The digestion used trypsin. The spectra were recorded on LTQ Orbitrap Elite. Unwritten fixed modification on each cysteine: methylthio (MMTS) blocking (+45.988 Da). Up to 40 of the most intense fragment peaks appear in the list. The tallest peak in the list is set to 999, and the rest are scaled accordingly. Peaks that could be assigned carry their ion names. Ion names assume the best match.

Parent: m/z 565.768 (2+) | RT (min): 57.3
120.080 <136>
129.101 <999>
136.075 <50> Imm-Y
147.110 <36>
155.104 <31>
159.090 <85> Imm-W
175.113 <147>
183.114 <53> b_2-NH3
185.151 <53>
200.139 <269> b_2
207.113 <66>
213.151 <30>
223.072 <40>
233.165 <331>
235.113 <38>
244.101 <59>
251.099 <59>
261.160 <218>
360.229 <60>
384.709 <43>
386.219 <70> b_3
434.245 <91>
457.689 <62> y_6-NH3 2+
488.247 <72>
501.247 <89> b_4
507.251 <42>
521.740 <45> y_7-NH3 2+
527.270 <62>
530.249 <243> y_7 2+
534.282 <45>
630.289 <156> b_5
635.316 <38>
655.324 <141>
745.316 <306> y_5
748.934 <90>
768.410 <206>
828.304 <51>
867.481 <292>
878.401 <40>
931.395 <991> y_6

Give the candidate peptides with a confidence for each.
AKWDEYYR - 0.99

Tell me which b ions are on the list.
b2, b3, b4 and b5.